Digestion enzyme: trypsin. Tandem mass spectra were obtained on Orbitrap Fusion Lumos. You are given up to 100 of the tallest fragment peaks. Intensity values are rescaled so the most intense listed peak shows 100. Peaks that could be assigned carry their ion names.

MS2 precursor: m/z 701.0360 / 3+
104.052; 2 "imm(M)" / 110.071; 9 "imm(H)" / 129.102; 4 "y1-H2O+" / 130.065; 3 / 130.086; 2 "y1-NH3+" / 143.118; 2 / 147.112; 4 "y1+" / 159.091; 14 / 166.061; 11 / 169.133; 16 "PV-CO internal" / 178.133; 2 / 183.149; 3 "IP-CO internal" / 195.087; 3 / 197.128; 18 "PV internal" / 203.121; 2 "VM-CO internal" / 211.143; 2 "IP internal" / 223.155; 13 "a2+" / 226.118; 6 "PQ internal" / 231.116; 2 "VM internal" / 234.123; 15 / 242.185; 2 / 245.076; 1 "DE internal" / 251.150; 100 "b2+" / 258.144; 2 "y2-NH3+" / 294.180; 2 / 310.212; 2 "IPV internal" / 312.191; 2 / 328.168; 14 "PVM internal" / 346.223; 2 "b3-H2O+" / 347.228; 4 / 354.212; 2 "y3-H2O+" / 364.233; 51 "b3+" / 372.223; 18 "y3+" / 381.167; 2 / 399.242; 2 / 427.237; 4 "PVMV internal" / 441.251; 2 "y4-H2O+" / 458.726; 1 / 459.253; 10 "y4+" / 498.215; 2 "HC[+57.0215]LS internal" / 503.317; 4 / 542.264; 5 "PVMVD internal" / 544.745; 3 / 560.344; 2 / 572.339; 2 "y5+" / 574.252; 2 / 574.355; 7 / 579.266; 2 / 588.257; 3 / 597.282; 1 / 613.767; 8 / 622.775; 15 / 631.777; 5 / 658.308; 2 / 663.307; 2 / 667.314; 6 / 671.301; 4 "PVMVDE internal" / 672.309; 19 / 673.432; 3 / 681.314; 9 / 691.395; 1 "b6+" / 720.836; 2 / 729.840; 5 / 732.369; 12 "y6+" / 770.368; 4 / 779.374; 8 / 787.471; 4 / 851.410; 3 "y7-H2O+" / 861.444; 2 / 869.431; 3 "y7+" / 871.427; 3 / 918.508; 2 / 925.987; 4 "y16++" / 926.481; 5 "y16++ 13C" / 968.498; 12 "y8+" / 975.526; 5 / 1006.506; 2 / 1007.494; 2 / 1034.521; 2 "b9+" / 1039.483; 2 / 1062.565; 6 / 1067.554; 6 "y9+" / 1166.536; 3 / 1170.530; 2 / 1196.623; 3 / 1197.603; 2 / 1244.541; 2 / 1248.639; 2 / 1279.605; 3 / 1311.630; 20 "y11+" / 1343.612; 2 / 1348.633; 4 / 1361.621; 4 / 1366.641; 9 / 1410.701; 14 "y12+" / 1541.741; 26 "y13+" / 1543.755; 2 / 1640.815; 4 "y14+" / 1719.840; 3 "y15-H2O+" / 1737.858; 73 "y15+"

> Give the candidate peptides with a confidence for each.
LHIPVMVDEVVHC[+57.0215]LSPQK
How sure: 0.99
Runners-up: none

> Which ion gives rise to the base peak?
m/z 251.150 is assigned as b2+, that is, the first 2 residues (LH), charge 1+.